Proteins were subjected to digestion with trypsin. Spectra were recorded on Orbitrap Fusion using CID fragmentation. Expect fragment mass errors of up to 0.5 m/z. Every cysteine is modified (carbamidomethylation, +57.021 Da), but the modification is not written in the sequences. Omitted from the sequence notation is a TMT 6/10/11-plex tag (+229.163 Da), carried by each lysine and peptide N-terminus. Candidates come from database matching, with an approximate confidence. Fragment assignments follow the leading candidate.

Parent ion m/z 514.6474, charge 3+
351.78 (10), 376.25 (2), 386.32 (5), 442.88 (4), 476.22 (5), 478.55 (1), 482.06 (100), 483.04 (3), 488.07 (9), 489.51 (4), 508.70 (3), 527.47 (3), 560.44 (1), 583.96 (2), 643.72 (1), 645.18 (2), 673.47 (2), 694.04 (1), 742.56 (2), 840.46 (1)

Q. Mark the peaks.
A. 351.78 [b2++], 376.25 [y1], 386.32 [b3-H3PO4++], 442.88 [b4-H3PO4++], 482.06 [precursor-H3PO4+++], 489.51 [y2], 508.70 [precursor-H2O+++], 527.47 [b5++], 583.96 [b6++], 673.47 [y4], 742.56 [y5-H3PO4], 840.46 [y5]

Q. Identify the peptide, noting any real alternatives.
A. KDS(+79.97)LAIK, probability 0.99

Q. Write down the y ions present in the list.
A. y1, y2, y4 and y5.

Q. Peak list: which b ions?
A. b2, b5 and b6.